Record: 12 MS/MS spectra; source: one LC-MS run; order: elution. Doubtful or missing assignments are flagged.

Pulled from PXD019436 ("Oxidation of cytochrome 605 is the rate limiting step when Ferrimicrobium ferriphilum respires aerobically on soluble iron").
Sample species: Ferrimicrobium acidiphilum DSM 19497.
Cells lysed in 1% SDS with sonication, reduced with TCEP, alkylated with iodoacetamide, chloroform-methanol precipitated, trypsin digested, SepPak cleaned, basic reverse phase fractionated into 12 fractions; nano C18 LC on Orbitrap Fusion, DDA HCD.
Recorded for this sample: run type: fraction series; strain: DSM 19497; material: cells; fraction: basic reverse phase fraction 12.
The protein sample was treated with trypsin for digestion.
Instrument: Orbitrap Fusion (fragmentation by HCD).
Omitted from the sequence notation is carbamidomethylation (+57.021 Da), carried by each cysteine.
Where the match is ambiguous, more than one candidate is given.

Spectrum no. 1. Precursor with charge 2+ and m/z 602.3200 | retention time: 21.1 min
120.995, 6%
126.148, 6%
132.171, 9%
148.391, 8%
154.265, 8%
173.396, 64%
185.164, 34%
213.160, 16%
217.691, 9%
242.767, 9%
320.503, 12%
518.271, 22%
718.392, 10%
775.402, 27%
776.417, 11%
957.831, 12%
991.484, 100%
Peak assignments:
185.16,a2
213.16,b2
518.27,y5
718.39,y7
775.40,y8
991.48,y10
Top candidate: VISEGSIGANTR
P(correct): 0.90
Calculated monoisotopic mass: 1202.6255 Da
Explained intensity: 57%
Measured neutral mass: 1202.625 Da

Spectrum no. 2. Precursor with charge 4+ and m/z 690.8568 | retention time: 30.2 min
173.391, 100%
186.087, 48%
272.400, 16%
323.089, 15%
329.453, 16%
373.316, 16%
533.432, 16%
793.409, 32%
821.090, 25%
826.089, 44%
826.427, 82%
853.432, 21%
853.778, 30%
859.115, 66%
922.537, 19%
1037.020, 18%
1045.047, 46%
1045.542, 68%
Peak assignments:
186.09,b2
826.09,y22^3+
826.43,b8
859.12,y23^3+
1045.05,y19^2+
1045.54,y19^2+ isotope
Top candidate: GQVVCKPGSITPHTEFEANVYVLSK
P(correct): 0.60
Measured neutral mass: 2759.398 Da

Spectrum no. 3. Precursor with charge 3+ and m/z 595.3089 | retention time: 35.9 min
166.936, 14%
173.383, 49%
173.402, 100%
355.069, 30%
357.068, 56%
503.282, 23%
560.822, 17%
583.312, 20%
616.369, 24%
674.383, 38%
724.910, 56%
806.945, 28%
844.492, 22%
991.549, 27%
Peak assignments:
503.28,y5
616.37,y6
674.38,y12^2+
724.91,y13^2+
844.49,y8
991.55,y9
Top candidate: GDYTDIKFEVLDGIAK
P(correct): 0.90
Calculated monoisotopic mass: 1782.9040 Da
Explained intensity: 38%
Measured neutral mass: 1782.905 Da

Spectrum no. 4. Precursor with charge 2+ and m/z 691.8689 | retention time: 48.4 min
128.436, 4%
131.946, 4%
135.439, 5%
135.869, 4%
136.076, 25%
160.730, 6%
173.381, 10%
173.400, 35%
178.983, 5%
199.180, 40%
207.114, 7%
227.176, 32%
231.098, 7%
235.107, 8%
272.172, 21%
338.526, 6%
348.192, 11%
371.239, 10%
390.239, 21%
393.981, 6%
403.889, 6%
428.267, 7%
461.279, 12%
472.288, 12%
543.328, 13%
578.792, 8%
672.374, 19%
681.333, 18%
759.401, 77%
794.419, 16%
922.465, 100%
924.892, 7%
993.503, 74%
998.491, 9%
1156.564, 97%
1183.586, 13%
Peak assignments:
136.08,imm(Y)
199.18,a2
207.11,int(YA-CO)
227.18,b2
235.11,int(YA)
272.17,y2
348.19,int(LYA)
371.24,y3
390.24,b3
461.28,b4
472.29,y4
543.33,y5
578.79,y10^2+
672.37,y6
759.40,y7
922.47,y8
993.50,y9
1156.56,y10
Top candidate: LLYAYSEATVPR
P(correct): 0.99
Calculated monoisotopic mass: 1381.7242 Da
Explained intensity: 78%
Measured neutral mass: 1381.723 Da

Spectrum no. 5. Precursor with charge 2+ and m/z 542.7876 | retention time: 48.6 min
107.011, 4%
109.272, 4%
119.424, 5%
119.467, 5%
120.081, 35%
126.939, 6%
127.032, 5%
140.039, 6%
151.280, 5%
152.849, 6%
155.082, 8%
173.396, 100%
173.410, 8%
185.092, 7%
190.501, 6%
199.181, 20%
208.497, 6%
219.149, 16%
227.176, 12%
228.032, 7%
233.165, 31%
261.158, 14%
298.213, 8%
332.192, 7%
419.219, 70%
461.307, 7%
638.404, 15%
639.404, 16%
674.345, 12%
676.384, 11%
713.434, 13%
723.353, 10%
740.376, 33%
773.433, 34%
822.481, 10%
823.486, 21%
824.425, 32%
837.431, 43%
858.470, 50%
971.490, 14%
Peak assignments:
120.08,imm(F)
233.17,a2
261.16,b2
332.19,y4
824.43,b7
971.49,y9
Top candidate: IFTYDIAGGK
P(correct): 0.90
Calculated monoisotopic mass: 1083.5601 Da
Explained intensity: 18%
Measured neutral mass: 1083.561 Da

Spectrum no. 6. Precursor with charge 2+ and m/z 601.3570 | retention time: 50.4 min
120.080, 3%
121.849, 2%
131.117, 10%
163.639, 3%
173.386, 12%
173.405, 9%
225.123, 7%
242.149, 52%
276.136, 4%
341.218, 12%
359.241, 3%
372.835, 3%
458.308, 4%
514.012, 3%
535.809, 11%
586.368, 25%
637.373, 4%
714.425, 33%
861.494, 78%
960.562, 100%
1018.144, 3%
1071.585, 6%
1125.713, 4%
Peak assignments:
120.08,imm(F)
225.12,b2-NH3
242.15,b2
276.14,int(FQ)
341.22,b3
359.24,y3
458.31,y4
586.37,y6
714.43,y7
861.49,y8
960.56,y9
1071.59,y10-NH3
Top candidate: IQVFQGAVIAR
P(correct): 0.99
Calculated monoisotopic mass: 1200.6979 Da
Explained intensity: 83%
Measured neutral mass: 1200.699 Da

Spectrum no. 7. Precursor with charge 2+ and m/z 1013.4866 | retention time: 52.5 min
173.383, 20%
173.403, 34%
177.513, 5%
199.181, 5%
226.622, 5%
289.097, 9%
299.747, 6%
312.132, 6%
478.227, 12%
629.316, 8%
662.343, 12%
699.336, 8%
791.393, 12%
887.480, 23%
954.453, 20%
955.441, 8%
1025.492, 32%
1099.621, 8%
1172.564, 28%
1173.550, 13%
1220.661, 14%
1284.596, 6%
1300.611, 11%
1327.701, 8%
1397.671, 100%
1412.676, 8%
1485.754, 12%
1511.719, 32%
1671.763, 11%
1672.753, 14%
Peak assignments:
199.18,a2
289.10,int(GAC)
478.23,y4
629.32,b6
662.34,y6
699.34,y12^2+
791.39,y7
954.45,y8
1025.49,y9
1172.56,y10
1300.61,y11
1397.67,y12
1511.72,y13
1671.76,y14
1672.75,y14 isotope
Top candidate: ILGACNPQFAYEALSTDR
P(correct): 0.99
Calculated monoisotopic mass: 2024.9626 Da
Explained intensity: 64%
Measured neutral mass: 2024.959 Da

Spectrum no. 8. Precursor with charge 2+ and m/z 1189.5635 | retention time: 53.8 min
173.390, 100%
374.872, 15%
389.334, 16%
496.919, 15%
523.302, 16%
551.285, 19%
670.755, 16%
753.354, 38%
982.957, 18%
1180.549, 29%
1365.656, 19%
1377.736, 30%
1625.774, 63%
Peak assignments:
753.35,b8
982.96,y19^2+
1180.55,parent-H2O^2+
1365.66,y14
1625.77,y16
Top candidate: VVGSAHSDPYSSAAAACAALYGPR
P(correct): 0.60
Measured neutral mass: 2377.112 Da

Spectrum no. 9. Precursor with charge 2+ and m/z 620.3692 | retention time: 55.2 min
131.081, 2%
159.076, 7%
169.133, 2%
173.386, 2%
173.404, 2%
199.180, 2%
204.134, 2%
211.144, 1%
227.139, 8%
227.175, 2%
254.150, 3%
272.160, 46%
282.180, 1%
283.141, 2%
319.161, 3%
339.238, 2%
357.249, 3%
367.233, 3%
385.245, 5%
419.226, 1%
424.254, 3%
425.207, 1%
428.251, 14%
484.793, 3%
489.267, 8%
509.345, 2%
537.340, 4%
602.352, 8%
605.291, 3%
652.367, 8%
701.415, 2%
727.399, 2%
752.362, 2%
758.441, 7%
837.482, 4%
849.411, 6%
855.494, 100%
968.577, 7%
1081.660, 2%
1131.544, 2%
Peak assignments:
131.08,a2
159.08,b2
199.18,int(LL-CO)
204.13,y2
211.14,int(LP)
227.18,int(LL)
254.15,b3-H2O
272.16,b3
319.16,y3
357.25,a4
367.23,b4-H2O
385.25,b4
424.25,int(PGVIG)
428.25,y9^2+
484.79,y10^2+
489.27,y5
537.34,int(PGVIGI)
602.35,y6
701.42,y7
758.44,y8
837.48,y9-H2O
855.49,y9
968.58,y10
1081.66,y11
Top candidate: SALLPGVIGIDGK
P(correct): 0.99
Calculated monoisotopic mass: 1238.7234 Da
Explained intensity: 84%
Measured neutral mass: 1238.724 Da

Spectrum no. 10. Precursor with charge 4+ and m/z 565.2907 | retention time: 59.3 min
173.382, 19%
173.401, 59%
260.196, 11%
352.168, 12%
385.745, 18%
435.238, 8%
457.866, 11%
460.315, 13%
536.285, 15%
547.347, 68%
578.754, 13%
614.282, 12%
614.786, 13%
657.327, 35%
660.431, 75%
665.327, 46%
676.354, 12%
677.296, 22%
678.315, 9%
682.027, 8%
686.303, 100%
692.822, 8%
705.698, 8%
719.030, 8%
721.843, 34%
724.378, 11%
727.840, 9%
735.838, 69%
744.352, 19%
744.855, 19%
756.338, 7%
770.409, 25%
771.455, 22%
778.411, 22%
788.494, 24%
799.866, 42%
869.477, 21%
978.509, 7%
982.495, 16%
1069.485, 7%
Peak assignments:
260.20,y2
385.75,y7-H2O^2+
457.87,b14^3+
460.32,y4
547.35,y5
578.75,b11^2+
614.28,b7-H2O
660.43,y6
677.30,b14-H2O^2+
686.30,b14^2+
724.38,y21^3+
735.84,b15^2+
788.49,y7
799.87,b16^2+
978.51,y18^2+
Top candidate: SGASVETHYHSTGGVQLSSIIK
P(correct): 0.90
Calculated monoisotopic mass: 2257.1339 Da
Explained intensity: 52%
Measured neutral mass: 2257.134 Da
Further peaks fit a co-eluting peptide: FGFIETPYR (2+), giving b3 352.17, y3 435.24, y4 536.29, y5 665.33, y6 778.41

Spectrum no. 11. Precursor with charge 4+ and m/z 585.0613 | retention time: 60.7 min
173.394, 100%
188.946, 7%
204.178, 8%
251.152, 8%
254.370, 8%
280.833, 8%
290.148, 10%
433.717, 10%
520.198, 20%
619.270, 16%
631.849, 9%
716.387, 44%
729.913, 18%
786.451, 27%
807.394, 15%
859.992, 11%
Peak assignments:
251.15,b2
290.15,y2
520.20,y4
619.27,y5
631.85,b12^2+
716.39,y12^2+
729.91,b14^2+
786.45,b15^2+
807.39,b8
859.99,b16^2+
Top candidate: IHALAGDEVSLRPVLFVDDDR
P(correct): 0.90
Calculated monoisotopic mass: 2336.2125 Da
Explained intensity: 56%
Measured neutral mass: 2336.216 Da

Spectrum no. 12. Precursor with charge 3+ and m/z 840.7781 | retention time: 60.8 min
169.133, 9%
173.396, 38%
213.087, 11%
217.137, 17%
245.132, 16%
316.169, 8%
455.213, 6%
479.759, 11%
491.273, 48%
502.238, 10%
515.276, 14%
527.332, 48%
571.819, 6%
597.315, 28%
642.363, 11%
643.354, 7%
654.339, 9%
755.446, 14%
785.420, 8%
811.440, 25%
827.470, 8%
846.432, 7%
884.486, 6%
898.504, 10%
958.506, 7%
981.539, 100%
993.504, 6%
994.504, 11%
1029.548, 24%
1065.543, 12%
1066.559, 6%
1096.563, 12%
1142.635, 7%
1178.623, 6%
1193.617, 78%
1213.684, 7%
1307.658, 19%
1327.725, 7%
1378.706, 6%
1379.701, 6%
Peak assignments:
213.09,int(DP)
217.14,a2
245.13,b2
316.17,b3
455.21,int(DPEI)
491.27,y9^2+
502.24,b5
527.33,y5
597.32,y11^2+
642.36,y6
654.34,y12^2+
755.45,y7
811.44,b8
846.43,y16-H2O^2+
884.49,y8
958.51,b9
981.54,y9
1029.55,b10
1096.56,y10
1142.64,b11
1193.62,y11
1213.68,b12
1307.66,y12
1327.73,b13
1378.71,y13
1379.70,y13 isotope
Top candidate: LMAADPIVFALANPDPEIDPALAR
P(correct): 0.99
Calculated monoisotopic mass: 2519.3094 Da
Explained intensity: 78%
Measured neutral mass: 2519.312 Da